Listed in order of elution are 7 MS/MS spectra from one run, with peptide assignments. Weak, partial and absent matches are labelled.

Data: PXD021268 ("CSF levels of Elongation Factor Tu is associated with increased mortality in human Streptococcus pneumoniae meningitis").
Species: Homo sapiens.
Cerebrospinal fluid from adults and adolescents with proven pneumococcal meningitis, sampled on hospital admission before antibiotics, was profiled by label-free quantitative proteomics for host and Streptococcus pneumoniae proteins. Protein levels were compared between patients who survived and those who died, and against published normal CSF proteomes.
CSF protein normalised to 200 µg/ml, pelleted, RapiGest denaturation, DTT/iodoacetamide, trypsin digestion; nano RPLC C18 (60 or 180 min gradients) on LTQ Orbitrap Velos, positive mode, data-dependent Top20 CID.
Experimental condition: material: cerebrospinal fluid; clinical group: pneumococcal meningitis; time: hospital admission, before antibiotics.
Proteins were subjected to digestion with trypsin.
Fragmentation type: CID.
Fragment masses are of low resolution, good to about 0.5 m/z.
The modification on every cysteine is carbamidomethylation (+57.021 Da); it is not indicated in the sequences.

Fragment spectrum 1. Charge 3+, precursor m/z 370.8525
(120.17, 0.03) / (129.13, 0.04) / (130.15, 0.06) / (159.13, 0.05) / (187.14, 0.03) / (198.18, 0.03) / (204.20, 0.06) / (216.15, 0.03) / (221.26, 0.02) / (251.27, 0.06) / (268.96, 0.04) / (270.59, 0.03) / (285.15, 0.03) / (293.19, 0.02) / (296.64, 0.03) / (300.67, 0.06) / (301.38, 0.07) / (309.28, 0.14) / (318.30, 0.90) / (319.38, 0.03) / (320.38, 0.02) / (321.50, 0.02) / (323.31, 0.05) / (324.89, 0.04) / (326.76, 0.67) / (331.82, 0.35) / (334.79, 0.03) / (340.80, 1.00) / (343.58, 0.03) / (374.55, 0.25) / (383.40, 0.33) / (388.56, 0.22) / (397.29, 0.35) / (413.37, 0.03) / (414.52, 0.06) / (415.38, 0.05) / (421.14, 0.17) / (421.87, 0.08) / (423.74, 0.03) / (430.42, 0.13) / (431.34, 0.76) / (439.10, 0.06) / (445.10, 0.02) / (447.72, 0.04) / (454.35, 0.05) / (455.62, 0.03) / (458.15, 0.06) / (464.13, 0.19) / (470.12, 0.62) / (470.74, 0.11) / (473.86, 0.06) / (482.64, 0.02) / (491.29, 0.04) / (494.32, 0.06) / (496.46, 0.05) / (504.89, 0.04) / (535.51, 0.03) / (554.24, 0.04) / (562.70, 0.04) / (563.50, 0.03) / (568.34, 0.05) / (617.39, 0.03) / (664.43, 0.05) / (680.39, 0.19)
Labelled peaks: y2 204.20, y3 318.30, y4 431.34, y5 617.39, y5(2+) 309.28, b2 251.27, b4 494.32, b5 680.39, b5(2+) 340.80, b6(2+) 397.29, b5-18(2+) 331.82, b6-18(2+) 388.56, Imm-W 159.13
Peptide call: LHQDWLNGK
Match probability: 99%
PTMs: none
Bond coverage: 5 of 8
Termini: one end was not made by the enzyme

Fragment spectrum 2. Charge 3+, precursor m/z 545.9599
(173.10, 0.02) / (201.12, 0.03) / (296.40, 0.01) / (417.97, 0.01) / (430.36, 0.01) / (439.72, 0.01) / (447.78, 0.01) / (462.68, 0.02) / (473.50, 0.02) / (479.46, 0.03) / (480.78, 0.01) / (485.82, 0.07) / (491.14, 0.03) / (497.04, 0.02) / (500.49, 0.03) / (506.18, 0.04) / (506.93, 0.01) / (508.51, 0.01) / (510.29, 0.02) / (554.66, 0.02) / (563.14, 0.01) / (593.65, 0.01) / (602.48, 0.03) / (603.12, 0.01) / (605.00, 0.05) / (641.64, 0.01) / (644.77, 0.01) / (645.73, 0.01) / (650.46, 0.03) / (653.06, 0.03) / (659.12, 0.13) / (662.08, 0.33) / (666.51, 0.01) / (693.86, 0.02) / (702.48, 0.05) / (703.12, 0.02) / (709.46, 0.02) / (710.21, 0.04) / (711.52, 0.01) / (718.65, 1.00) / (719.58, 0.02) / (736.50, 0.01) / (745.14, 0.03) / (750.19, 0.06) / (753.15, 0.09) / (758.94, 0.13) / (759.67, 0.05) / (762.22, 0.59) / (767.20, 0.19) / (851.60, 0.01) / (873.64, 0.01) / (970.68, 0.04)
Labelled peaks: y9 970.68, y9(2+) 485.82, y11(2+) 605.00, y12(2+) 662.08, y13(2+) 718.65, y13(3+) 479.46, y14(2+) 762.22, b2 201.12, b11(2+) 602.48, b12(2+) 659.12, b13(2+) 702.48, b14(2+) 758.94, y12-18(2+) 653.06, y14-18(2+) 753.15
Peptide call: LSINTHPSQKPLSIT
Match probability: 99%
PTMs: none
Bond coverage: 9 of 14
From protein: Complement C3 (C3, P01024)
Location: 409-423
Termini: one end was not made by the enzyme

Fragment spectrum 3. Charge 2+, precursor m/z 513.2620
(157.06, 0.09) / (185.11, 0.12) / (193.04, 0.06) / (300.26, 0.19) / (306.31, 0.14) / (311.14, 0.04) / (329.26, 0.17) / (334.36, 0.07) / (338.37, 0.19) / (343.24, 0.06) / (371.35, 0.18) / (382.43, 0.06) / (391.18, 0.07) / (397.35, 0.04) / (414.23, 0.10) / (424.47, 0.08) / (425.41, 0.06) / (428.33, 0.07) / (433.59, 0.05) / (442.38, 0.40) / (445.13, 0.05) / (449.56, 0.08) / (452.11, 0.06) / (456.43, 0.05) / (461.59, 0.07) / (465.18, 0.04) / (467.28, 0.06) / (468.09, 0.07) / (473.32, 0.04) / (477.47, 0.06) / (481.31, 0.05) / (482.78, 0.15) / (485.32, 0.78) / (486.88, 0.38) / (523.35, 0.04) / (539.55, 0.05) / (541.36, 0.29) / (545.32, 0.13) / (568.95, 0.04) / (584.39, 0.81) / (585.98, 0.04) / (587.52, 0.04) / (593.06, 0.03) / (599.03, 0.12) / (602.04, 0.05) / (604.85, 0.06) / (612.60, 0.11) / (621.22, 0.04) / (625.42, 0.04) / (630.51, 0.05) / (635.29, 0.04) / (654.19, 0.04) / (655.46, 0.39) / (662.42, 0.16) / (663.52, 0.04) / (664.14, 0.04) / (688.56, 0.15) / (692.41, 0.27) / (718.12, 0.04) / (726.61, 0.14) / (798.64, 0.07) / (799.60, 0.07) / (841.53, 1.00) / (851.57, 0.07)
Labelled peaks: y2 338.37, y3 485.32, y4 584.39, y5 655.46, y6 726.61, y7 841.53, b2 185.11, b3 300.26, b4 371.35, b5 442.38, b6 541.36, b7 688.56, b8 851.57, b6-18 523.35
Peptide call: AIDAAVFYR
Match probability: 99%
PTMs: none
Bond coverage: 7 of 8
From protein: Neutrophil collagenase (MMP8, P22894)
Location: 376-384
Termini: one end was not made by the enzyme

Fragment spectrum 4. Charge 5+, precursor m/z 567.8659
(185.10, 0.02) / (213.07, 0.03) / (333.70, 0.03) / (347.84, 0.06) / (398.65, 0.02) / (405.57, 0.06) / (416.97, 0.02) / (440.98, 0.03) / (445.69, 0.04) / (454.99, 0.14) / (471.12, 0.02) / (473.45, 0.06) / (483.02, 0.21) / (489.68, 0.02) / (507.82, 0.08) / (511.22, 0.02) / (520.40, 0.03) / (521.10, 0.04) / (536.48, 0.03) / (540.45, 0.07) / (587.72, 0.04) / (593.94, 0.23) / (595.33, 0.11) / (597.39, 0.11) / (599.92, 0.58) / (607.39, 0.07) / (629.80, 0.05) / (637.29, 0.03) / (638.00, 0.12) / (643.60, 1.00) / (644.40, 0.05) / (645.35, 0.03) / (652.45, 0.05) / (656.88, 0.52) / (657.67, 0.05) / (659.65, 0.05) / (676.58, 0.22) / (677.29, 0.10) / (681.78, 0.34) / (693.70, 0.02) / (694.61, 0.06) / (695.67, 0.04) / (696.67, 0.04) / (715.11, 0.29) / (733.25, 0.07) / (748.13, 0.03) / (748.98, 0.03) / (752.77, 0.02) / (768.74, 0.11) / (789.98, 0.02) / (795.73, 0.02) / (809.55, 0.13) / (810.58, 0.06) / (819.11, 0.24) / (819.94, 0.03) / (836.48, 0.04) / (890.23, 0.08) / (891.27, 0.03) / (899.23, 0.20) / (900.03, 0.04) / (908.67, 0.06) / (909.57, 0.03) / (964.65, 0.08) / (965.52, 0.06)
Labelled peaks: nothing assigned
Peptide call: no confident match

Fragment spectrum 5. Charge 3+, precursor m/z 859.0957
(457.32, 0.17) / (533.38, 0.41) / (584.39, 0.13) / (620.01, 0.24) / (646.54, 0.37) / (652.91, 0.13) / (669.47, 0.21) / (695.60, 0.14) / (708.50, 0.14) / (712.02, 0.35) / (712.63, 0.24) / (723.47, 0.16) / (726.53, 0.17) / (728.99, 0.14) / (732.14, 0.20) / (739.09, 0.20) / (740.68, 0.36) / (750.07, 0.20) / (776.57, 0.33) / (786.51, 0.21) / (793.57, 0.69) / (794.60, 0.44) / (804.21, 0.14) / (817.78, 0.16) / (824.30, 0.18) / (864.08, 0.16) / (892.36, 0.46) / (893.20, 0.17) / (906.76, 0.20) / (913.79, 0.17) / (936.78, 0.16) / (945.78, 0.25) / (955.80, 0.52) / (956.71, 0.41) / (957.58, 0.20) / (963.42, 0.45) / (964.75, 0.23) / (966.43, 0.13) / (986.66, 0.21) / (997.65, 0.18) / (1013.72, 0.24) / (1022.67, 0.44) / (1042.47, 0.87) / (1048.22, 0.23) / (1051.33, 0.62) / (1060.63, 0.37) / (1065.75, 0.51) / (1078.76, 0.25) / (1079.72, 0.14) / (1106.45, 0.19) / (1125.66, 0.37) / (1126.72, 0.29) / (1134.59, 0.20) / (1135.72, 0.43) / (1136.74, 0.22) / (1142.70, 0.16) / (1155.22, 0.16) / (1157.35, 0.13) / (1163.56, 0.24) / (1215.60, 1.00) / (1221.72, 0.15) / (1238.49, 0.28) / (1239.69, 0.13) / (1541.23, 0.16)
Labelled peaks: y5 533.38, y6 646.54, y7 793.57, y8 906.76, y10 1078.76, y11 1135.72, b4 457.32, b9 997.65, b10 1125.66, b17(2+) 892.36, b20(2+) 1065.75, b23(2+) 1215.60, y7-17 776.57, b11-17 1221.72, b13-18(2+) 712.02, b14-18(2+) 740.68, b6 or y13(2+) 669.47, y7+i 794.60, y10+i 1079.72, b10+i 1126.72, y11+i 1136.74
Peptide call: TLNQPDSQLQLTTGN(deam)GLFLSEGLK
Match probability: 85%
Other contenders: TLNQPDSQLQLTTGNGLFLSEGLK via the M+1 peak (10%)
PTMs: deamidation on N15
Bond coverage: 11 of 23
From protein: Alpha-1-antitrypsin (SERPINA1, P01009)
Location: 126-149

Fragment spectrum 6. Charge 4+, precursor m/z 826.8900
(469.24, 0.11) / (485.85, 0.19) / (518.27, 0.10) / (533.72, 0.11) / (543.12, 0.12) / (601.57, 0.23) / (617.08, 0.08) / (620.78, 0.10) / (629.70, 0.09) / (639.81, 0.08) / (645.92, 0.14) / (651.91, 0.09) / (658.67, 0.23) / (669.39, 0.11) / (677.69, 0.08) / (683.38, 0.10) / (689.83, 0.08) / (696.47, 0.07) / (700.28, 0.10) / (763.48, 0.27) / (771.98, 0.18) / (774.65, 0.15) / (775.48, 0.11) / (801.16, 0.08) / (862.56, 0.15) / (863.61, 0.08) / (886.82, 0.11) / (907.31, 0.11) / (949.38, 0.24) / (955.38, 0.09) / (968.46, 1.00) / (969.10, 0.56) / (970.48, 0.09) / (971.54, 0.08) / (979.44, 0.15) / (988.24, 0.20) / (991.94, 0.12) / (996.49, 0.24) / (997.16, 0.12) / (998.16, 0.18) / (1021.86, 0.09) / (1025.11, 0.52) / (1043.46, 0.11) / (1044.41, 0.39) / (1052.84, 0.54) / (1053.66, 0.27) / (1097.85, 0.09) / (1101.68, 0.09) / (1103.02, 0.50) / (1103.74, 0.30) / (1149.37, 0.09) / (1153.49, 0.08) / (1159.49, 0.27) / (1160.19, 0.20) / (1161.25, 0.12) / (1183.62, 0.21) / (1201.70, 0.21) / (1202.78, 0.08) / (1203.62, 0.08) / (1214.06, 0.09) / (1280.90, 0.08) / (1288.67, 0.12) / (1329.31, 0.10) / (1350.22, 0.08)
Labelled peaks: y4 518.27, y6 763.48, y7 862.56, y10 1201.70, y16(2+) 968.46, y19(2+) 1103.02, y20(2+) 1159.49, b10 1101.68, b19(2+) 1052.84, y10-18 1183.62, b9-18 970.48, y7+i 863.61, y10+i 1202.78
Peptide call: QDSLSSQNQLGVLPLSWDIPELVNMGQWK with a sodium ion in place of a proton (+21.982 Da) (unlocalised)
Match probability: 40%

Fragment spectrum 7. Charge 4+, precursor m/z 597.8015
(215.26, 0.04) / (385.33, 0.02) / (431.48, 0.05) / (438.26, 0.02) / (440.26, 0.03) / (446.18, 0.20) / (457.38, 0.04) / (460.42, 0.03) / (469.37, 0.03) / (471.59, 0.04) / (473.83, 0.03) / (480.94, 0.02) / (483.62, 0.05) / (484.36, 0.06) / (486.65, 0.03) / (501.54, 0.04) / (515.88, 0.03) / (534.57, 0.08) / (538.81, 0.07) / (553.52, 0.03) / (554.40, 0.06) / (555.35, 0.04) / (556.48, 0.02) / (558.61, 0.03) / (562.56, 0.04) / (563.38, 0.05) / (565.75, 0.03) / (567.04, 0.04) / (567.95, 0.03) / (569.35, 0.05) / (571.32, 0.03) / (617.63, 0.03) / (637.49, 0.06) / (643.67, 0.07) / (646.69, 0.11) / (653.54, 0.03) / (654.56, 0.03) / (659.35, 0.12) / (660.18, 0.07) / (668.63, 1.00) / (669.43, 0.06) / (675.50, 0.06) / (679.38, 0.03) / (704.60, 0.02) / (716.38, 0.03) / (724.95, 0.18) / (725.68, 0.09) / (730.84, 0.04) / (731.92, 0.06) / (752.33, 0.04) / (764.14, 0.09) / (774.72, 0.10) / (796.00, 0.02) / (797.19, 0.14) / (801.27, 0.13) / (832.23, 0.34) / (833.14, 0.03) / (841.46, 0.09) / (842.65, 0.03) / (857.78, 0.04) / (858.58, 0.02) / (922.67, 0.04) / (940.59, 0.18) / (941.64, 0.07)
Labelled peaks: y4 460.42, y6 675.50, y12(2+) 668.63, y13(2+) 724.95, y14(2+) 774.72, y15(2+) 832.23, b5 484.36, b8 841.46, b9 940.59, b15(2+) 801.27, b8+i 842.65, b9+i 941.64
Peptide call: VPTADLEDVLPLAEDITNILSK + a sodium ion in place of a proton (+21.982 Da) (site open)
Match probability: 40%